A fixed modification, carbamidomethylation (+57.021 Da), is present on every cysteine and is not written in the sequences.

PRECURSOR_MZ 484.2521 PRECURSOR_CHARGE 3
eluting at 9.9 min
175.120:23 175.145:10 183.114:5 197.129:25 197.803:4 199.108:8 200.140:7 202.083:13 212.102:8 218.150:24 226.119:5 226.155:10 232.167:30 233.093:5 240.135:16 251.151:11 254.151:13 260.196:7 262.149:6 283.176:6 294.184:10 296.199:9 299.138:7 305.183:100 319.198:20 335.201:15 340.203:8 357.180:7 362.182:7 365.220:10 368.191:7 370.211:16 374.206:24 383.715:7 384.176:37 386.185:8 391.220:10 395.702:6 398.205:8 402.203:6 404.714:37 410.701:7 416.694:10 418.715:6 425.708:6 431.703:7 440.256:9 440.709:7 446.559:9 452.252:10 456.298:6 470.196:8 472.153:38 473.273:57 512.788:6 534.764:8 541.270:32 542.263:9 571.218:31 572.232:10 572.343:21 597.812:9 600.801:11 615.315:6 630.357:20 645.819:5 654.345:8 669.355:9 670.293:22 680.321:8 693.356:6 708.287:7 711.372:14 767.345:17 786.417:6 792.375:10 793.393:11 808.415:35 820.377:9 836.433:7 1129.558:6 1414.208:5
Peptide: LHRQTAEYSAFK [0.90]
Molecular formula: C65H99N19O19
Calculated monoisotopic mass: 1449.7365 Da
Explained intensity: 8%
Bond coverage: 6 of 11
Residues the ladder does not order: R3-E7, F11-K12
Peak annotations: 251.15 (b2+) | 600.80 (y10++) | 294.18 (y2+) | 365.22 (y3+) | 452.25 (y4+) | 446.56 (y11+++) | 534.76 (b9-H2O++) | 836.43 (b7+) | 418.72 (b7++) | 615.32 (y5+) | 183.11 (y3++)

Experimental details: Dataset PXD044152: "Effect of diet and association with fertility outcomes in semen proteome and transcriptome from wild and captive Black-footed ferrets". The sample was prepared from Mustela nigripes. Semen pellets lysed in RIPA buffer with protease/phosphatase inhibitors; S-Trap tryptic digestion; C18 nanoLC (60 min) on Orbitrap Exploris 480, data-dependent top-30 HCD acquisition; label-free quantification with MSFragger/IonQuant. The sample: material: semen (pooled by diet group); method: C18 nanoLC 60 min, Orbitrap Exploris 480, data-dependent acquisition. The protease used was trypsin.